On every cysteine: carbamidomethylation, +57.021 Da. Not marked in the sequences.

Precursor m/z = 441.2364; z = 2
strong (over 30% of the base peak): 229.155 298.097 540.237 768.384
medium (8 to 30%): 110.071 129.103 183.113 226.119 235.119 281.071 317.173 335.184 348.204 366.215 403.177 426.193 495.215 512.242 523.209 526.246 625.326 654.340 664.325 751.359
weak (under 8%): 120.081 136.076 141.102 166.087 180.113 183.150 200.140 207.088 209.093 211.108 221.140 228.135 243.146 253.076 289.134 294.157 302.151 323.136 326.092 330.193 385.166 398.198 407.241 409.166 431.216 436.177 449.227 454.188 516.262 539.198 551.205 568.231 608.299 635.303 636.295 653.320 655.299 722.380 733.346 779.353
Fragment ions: imm. H (110.071) | a(2) (200.140) | b(2)-NH3 (211.108) | b(2) (228.135) | y(2) (229.155) | y(3)-H2O (348.204) | y(3) (366.215) | int NKC (403.177) | int KCH (426.193) | b(4) (516.262) | y(4) (526.246) | int NKCH (540.237) | a(5) (625.326) | b(5)-NH3 (636.295) | b(5) (653.320) | y(5) (654.340) | b(6)-NH3 (733.346) | y(6)-NH3 (751.359) | y(6) (768.384)
What it could be:
- INKCHPL (secure, 99%)
Mods: only the fixed ones
Monoisotopic mass: 880.4589 Da
Precursor mass error: -0.7 ppm
Matched intensity: 51%
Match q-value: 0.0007
Protein's organism: Caenorhabditis elegans
Order not shown by the fragments: P6-L7

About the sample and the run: Source species: Caenorhabditis elegans. The sample: strain: syp-4::ha(ie29); gfp::cosa-1(meIs8); genotype: HA-tagged SYP-4, GFP-tagged COSA-1; material: meiotic nuclei from germline; time: young adult (48 hours after L1); medium: peptone-enriched nematode growth medium with E. coli OP50; treatment: bait: anti-HA antibody (SYP-4::HA); extract: anti-HA immunoprecipitation, in-gel digestion. The proteins were cleaved with chymotrypsin.